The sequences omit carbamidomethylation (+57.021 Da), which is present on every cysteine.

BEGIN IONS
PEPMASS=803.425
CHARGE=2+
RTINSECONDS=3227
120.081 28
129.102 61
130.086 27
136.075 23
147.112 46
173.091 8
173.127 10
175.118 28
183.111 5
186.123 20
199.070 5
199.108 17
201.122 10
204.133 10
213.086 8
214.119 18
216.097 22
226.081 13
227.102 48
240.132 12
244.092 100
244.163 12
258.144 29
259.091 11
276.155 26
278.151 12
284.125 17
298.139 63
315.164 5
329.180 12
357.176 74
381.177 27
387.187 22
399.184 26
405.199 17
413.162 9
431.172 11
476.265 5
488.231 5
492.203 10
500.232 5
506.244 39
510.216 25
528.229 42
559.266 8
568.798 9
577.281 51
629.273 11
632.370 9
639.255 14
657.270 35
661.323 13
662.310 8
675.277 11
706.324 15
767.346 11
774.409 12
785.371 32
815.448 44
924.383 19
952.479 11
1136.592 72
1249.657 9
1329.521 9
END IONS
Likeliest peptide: NELLPSHPLELSEK
Estimated confidence: confident
Other candidates: -
Share of listed intensity explained: 38% | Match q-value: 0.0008 | Protein: Proteasome maturation protein (Pomp, Q9CQT5) | Residues: 40-53 | Measured neutral mass: 1604.835 Da | Stretches of unproven order: N1-E2, P5-H7, P8-E10, L11-S12
Matched peaks: 147.112 y1 +K; 276.155 y2 +E; 476.265 y4 +LS; 815.448 y7 +PLE; 1136.592 y10 +PSH; 568.798 y10²⁺; 244.092 b2 +NE; 357.176 b3 +L; 129.102 y1-H2O; 130.086 y1-NH3; 258.144 y2-H2O; 226.081 b2-H2O; 216.097 a2; 329.180 a3

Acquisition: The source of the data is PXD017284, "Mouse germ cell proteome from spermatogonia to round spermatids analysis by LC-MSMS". The sample was prepared from Mus musculus. Experimental condition: material: male germ cells; fraction: fraction 1. The peptides come from proteins digested with trypsin. Setup: Q Exactive HF, HCD.